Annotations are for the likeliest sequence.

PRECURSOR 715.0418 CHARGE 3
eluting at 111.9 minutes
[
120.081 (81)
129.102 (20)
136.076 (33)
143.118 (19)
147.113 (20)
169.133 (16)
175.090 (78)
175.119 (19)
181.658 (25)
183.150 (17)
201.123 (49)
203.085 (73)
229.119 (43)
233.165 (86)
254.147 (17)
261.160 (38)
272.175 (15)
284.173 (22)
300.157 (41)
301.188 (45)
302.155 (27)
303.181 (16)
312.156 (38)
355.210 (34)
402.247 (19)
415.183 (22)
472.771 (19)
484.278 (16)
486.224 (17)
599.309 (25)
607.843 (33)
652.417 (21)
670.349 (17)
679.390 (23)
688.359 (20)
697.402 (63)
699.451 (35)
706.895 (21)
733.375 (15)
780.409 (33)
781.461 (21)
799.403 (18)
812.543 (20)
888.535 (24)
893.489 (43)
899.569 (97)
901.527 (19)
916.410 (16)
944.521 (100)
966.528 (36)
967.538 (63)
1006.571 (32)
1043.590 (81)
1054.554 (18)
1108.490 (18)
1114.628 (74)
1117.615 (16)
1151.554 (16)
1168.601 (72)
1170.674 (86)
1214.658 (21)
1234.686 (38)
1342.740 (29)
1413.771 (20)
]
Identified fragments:
m/z 147.113: y1 +K
m/z 284.173: y2 +H
m/z 355.210: y3 +A
m/z 652.417: y6 +ALL
m/z 781.461: y7 +E
m/z 944.521: y8 +Y
m/z 1043.590: y9 +V
m/z 1114.628: y10 +A
m/z 1342.740: y12 +DL
m/z 1413.771: y13 +A
m/z 203.085: b2 +MA
m/z 302.155: b3 +V
m/z 916.410: b9
m/z 129.102: y1-H2O
m/z 175.090: a2
m/z 300.157: int(AVE)
m/z 415.183: int(VEAD)
m/z 136.076: imm Y
Suggested sequence: MAVEADLADLAVYEALLAHK
Estimated confidence: 99%
Mods: none
Formula: C96H155N23O30S
Monoisotopic mass: 2142.1031 Da
Mass error: +0.2 ppm
Intensity explained: 33%
Cleavages seen: 13 of 19
From protein: Uncharacterized protein Rv3412 (Rv3412, P9WKY9)
Species: Mycobacterium tuberculosis
Residues whose order the peaks leave open: M1-A2, E4-L7, A15-L17

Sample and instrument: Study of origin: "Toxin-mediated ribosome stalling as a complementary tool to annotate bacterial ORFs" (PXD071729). Species: Mycobacterium tuberculosis H37Rv. The enzyme used for digestion was trypsin. What were the spectra measured on? Orbitrap Eclipse.